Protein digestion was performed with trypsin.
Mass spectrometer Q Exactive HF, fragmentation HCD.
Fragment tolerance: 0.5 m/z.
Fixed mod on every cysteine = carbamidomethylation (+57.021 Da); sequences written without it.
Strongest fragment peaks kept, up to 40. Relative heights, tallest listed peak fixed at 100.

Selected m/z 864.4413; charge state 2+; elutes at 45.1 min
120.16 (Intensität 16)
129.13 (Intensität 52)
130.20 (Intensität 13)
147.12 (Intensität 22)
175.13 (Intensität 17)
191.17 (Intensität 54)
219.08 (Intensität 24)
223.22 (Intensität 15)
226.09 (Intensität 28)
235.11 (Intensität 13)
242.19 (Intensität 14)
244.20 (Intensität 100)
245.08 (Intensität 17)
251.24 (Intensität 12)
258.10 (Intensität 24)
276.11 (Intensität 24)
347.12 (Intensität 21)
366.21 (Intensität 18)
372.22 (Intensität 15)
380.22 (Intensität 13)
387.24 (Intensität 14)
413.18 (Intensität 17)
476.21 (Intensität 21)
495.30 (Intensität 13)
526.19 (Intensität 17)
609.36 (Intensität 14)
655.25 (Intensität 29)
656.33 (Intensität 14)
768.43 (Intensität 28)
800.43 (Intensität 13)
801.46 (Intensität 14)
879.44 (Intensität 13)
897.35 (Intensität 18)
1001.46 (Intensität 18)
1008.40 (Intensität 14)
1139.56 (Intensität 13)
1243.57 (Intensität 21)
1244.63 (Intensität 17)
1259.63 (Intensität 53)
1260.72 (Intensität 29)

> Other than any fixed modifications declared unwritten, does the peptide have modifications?
No, none to report.

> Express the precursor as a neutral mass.
In daltons, 1726.868, from (m/z − 1.00728) × 2.

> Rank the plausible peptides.
AFQELCDHLELKPK (0.99)

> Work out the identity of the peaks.
| m/z | ion |
|---|---|
| 147.12 | y1 |
| 244.20 | y2 |
| 372.22 | y3 |
| 1139.56 | y9 |
| 219.08 | b2 |
| 347.12 | b3 |
| 476.21 | b4 |
| 1001.46 | b8 |
| 1243.57 | b10 |
| 129.13 | y1-H2O |
| 226.09 | y2-H2O |
| 191.17 | a2 |
| 120.16 | F immonium |
| 1244.63 | b10 13C |

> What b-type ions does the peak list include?
b2, b3, b4, b8 and b10.

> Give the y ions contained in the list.
y1, y2, y3 and y9.